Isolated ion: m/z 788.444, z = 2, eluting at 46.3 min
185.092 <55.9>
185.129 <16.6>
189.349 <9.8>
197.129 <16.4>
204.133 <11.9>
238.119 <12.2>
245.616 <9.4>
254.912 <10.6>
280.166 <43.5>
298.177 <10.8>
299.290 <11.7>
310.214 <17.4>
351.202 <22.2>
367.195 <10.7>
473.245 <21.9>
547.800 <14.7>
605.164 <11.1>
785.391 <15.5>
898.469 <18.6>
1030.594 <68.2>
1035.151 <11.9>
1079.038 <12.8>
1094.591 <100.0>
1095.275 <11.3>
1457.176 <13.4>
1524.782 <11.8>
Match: IAPSIPVILM(+15.99)TGYGK [fairly high]
PTMs: oxidation on M10; Molecular formula: C73H122N16O20S; Calculated mass: 1574.8742 Da; Protein's organism: Chlorobaculum tepidum; Observed mass: 1574.873 Da; Order not shown by the fragments: I1-A2, P3-I5, P6-V7, L9-G12, G14-K15
Interpreted peaks:
204.133  y2+
367.195  y3+
785.391  y7+
898.469  y8+
1094.591  y10+
547.800  y10++
185.129  b2+
1030.594  y10-CH4SO+
351.202  b4-H2O+
280.166  int PSI-H2O
298.177  int PSI
310.214  int IPV

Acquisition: The biological material was derived from Chlorobaculum tepidum TLS. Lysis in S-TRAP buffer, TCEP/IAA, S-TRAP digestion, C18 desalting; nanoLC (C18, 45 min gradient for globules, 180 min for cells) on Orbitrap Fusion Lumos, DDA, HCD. The sample: material: extracellular sulfur globules; time: 40 hours post incubation. The enzyme used for digestion was trypsin. These are HCD spectra.